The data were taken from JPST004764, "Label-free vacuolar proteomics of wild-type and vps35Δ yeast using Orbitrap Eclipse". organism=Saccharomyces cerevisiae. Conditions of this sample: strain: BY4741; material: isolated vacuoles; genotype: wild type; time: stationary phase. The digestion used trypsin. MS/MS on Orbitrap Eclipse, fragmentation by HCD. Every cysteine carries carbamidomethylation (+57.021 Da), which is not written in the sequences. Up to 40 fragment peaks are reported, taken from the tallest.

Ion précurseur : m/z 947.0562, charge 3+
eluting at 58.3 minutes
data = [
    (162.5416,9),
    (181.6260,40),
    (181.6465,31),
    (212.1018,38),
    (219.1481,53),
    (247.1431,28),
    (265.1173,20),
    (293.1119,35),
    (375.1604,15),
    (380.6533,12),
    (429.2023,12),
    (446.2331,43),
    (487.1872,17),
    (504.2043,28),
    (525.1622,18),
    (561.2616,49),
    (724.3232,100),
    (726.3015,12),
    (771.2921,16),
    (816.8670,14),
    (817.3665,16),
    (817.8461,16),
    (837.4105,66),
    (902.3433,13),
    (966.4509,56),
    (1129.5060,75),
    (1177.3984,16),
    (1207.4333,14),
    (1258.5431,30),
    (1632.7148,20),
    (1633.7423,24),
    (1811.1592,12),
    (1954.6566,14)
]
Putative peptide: VFMDYDMM[+15.9949]ASPNYEYEIYDANNK - 0.90 or VFMDYDM[+15.9949]MASPNYEYEIYDANNK - 0.10
These differ only in where the modification sits.
Modified residues: oxidation on M8; Elemental formula: C125H175N27O43S3; Precursor mass error: -1.1 ppm; Matched intensity: 77%; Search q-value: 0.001; Protein match: Aminopeptidase Y (APE3, P37302); Position in protein: 382-404; Precursor neutral mass: 2838.147 Da
Annotated peaks (top candidate): {"212.10": "PN internal", "219.15": "a2", "247.14": "b2", "265.12": "YE-CO internal", "293.11": "YE internal", "429.20": "y4-NH3", "446.23": "y4", "504.20": "PNYE internal", "525.16": "MDYD internal", "561.26": "y5", "724.32": "y6", "771.29": "b6", "816.87": "y13^2+", "817.37": "y13^2+ isotope", "837.41": "y7", "902.34": "b7", "966.45": "y8", "1129.51": "y9", "1207.43": "b10", "1258.54": "y10", "1632.71": "y13"}